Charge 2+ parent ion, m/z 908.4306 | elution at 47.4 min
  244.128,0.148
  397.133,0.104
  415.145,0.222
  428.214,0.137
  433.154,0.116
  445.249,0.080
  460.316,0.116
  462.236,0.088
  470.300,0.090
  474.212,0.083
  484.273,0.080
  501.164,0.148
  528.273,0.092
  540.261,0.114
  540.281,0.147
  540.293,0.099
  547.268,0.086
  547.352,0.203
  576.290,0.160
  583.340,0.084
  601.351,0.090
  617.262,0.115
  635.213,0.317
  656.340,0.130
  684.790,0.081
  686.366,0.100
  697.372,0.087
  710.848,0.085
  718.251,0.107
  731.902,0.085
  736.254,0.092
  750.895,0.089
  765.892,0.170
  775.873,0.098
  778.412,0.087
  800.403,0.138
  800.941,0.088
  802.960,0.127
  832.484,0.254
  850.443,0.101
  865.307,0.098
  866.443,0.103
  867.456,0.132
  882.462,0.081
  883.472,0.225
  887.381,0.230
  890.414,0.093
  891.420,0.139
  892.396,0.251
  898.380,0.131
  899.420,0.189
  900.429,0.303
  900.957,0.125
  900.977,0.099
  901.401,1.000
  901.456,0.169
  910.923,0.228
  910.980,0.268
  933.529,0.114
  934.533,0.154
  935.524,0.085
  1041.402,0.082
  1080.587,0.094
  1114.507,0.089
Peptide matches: {"ETDSSDTFTGDLSTLVK": "99%"}
Theoretical neutral mass: 1814.8422 Da | Intensity explained: 21% | Bond coverage: 8 of 16 | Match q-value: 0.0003 | Residues the ladder does not order: E1-S4, S5-D6, D11-L12, T14-K17
Interpreted peaks: b6 635.21 | y8 832.48 | b4-H2O 415.15 | y5 547.35 | prec-H2O++ 899.42 | y4 460.32 | b4 433.15 | y9 933.53 | b7-H2O 718.25 | b8-H2O 865.31 | y10 1080.59 | b7 736.25 | b10 1041.40

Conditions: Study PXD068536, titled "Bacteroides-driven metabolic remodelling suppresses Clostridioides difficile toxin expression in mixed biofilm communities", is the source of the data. Sample source (organism): Phocaeicola dorei CL02T00C15. Experimental condition: strain: CL02T00C15; medium: SAB+ broth. Digestion was done with trypsin. Tandem mass spectra were obtained on timsTOF Pro.